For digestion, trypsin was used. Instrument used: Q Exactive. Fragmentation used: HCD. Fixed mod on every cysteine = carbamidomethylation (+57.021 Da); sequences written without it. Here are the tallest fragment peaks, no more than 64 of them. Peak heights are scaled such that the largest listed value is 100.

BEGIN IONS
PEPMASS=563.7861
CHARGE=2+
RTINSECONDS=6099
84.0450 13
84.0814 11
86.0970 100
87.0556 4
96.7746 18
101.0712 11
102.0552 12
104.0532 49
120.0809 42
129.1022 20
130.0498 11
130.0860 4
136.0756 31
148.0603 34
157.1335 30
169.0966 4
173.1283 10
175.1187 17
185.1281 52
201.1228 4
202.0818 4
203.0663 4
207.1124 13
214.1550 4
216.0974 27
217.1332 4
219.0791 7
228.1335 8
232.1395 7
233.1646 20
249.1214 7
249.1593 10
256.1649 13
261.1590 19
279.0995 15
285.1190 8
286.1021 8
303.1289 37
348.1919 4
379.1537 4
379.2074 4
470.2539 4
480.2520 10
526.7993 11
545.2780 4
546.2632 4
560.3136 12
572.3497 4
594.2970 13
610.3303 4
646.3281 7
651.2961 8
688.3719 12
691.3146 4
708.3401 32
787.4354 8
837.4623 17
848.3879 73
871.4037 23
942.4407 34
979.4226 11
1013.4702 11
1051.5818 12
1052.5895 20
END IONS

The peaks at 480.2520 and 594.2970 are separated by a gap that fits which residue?
For a gap of 114.0450, the match is asparagine (N), with residue mass 114.0429.

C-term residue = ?
R, that is, arginine.

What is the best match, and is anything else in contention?
LAAYNNTFGR
Certainty: 0.99

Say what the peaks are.
175.1187	y(1)+ +R
232.1395	y(2)+ +G
379.2074	y(3)+ +F
480.2520	y(4)+ +T
594.2970	y(5)+ +N
708.3401	y(6)+ +N
871.4037	y(7)+ +Y
942.4407	y(8)+ +A
1013.4702	y(9)+ +A
185.1281	b(2)+ +LA
256.1649	b(3)+ +A
691.3146	y(6)-NH3+
157.1335	a(2)+
216.0974	internal NT
249.1214	internal TF
86.0970	Imm-L/I
87.0556	Imm-N
120.0809	Imm-F
136.0756	Imm-Y

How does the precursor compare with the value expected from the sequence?
Calculation gives m/z 563.7856, hence an error of +0.8 ppm.

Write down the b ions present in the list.
b2 and b3.

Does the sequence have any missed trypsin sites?
No missed cleavages.

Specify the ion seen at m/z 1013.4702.
m/z 1013.4702 is assigned as y(9)+, that is, the last 9 residues (AAYNNTFGR), charge 1+.